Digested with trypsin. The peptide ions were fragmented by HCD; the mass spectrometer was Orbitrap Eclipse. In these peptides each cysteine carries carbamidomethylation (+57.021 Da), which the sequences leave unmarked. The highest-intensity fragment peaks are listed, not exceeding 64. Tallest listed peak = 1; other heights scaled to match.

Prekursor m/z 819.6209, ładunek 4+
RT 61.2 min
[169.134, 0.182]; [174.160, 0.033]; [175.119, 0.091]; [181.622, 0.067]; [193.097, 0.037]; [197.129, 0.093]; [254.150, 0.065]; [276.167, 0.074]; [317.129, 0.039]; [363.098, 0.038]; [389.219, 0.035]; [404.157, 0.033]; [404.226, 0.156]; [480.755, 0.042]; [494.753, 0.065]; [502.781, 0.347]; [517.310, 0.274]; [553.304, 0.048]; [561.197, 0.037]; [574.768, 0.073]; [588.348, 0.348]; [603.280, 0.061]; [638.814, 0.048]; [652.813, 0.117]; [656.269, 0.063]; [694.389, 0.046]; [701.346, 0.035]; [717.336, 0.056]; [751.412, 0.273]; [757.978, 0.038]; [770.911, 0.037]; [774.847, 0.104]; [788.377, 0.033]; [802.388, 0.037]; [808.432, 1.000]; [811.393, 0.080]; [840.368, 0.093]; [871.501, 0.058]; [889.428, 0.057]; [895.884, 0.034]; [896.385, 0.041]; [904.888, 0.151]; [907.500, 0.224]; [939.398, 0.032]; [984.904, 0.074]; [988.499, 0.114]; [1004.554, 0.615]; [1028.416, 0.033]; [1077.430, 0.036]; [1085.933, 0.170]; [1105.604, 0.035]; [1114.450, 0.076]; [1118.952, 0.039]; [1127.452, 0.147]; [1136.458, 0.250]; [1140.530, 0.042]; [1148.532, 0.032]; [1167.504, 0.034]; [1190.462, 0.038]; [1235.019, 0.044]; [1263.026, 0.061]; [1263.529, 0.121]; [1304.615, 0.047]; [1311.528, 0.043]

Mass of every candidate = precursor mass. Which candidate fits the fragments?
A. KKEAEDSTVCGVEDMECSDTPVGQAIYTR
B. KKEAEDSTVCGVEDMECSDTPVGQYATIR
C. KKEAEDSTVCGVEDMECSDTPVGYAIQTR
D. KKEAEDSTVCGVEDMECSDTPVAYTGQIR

C: KKEAEDSTVCGVEDMECSDTPVGYAIQTR. The counts of b and y ions that match are 29 for A, 29 for B, 32 for C and 26 for D.

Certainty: 99%
Fragment assignments: 808.43 y7+, 1004.55 y9+, 588.35 y5+, 502.78 y9++, 517.31 y4+, 751.41 y6+, 1136.46 b20++, 907.50 y8+, 169.13 PV-CO internal, 1085.93 b19++, 404.23 y3+, 904.89 b16++, 1127.45 b20-H2O++, 1263.53 b23++ isotope, 652.81 b12++, 988.50 b9+, 774.85 b14++, 197.13 PV internal, 840.37 b15++, 175.12 y1+, 984.90 b17++, 276.17 y2+, 574.77 b10++, 254.15 PVG internal, 494.75 b9++, 1263.03 b23++, 603.28 b11++, 889.43 b8+, 717.34 b13++, 553.30 y10++, 1304.62 b12+, 896.39 b16-H2O++ isotope, 317.13 VCG internal, 757.98 b20+++, 363.10 CSD internal, 1077.43 b19-NH3++, 1105.60 y10+, 701.35 b6+, 895.88 b16-H2O++, 788.38 b7+, 1028.42 b18++, 1148.53 b10+